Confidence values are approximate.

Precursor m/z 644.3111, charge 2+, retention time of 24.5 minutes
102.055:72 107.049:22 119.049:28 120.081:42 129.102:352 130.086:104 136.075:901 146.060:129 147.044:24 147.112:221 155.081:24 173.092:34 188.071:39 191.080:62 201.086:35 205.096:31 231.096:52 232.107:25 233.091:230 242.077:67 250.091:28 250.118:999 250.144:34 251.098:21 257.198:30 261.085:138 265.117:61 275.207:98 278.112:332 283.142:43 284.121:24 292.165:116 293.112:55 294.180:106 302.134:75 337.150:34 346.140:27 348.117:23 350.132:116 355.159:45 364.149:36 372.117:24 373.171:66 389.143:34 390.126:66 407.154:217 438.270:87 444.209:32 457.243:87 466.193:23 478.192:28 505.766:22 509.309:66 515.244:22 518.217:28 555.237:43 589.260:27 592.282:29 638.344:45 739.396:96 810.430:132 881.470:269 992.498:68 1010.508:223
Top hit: NYEAATEAYKK - 99%
Modified residues: none
Formula: C57H86N14O20
Calculated mass: 1286.6143 Da
Mass error: -5.1 ppm
Explained intensity: 78%
Residues whose order the peaks leave open: N1-Y2
Assigned peaks:
  250.118 a2
  136.075 Y immonium
  129.102 y1-H2O
  278.112 b2
  881.470 y8
  1010.508 y9
  147.112 y1
  407.154 b3
  261.085 b2-NH3
  810.430 y7
  292.165 int YK
  130.086 y1-NH3
  275.207 y2
  739.396 y6
  438.270 y3
  302.134 int ATE
  102.055 E immonium
  992.498 y9-H2O
  509.309 y4
  390.126 b3-NH3
  373.171 int EAAT
  265.117 int YE-CO
  293.112 int YE
  231.096 int TE
  638.344 y5
  364.149 int YEA
  201.086 int EA
  389.143 b3-H2O
  173.092 int AT
  257.198 y2-H2O
  478.192 b4
  346.140 int YEA-H2O
  284.121 int ATE-H2O
  155.081 int AT-H2O

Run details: The protein sample was treated with trypsin for digestion. Note that the data were acquired on Q Exactive with HCD fragmentation.